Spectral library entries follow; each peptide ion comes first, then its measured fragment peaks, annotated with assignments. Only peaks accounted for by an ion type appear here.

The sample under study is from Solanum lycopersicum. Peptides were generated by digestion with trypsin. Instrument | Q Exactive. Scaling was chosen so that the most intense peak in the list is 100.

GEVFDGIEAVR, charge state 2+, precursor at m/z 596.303
120.081,68 = immonium F
159.076,41 = a(2)
175.119,35 = y(1)
187.071,92 = b(2)
201.088,20 = internal EA
201.123,47 = internal EV-CO
229.118,43 = internal EV
258.145,19 = a(3)
286.140,23 = b(3)
345.225,10 = y(3)
474.267,22 = y(4)
644.374,87 = y(6)
759.398,82 = y(7)
906.467,100 = y(8)
1005.531,21 = y(9)
Match probability: 0.99

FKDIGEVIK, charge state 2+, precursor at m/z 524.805
120.081,40 = immonium F
129.102,100 = y(1)-H2O
130.087,11 = y(1)-NH3
147.113,19 = y(1)
260.197,10 = y(2)
276.171,8 = b(2)
286.138,15 = internal DIG
359.265,6 = y(3)
391.198,7 = b(3)
415.181,13 = internal DIGE
442.760,7 = y(8)-NH3++
451.272,9 = y(8)++
545.335,16 = y(5)
658.411,14 = y(6)
773.440,47 = y(7)
901.530,5 = y(8)
Match probability: 0.99

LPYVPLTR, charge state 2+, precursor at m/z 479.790
136.076,21 = immonium Y
175.119,22 = y(1)
183.149,16 = a(2)
197.129,14 = internal VP
211.144,19 = b(2)
215.139,10 = internal LT
233.128,34 = internal PY-CO
243.656,7 = y(4)++
261.123,50 = internal PY
360.194,12 = internal PYV
423.246,12 = y(7)++
469.278,11 = y(4)-NH3
486.304,100 = y(4)
585.372,45 = y(5)
748.435,60 = y(6)
845.486,23 = y(7)
Match probability: 0.99

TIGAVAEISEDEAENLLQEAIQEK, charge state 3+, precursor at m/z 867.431
129.103,19 = y(1)-H2O
147.113,21 = y(1)
187.145,100 = a(2)
201.087,14 = internal AE
215.139,25 = b(2)
242.152,17 = internal LQ
258.110,15 = internal QE
258.144,14 = y(2)-H2O
272.160,19 = b(3)
276.153,14 = y(2)
343.197,27 = b(4)
386.203,20 = y(3)-H2O
404.214,22 = y(3)
517.301,60 = y(4)
624.336,16 = b(7)-H2O
717.379,63 = y(6)
755.427,16 = b(8)
828.416,46 = y(7)-NH3
845.437,60 = y(7)
958.522,78 = y(8)
1385.726,21 = y(12)
Match probability: 0.90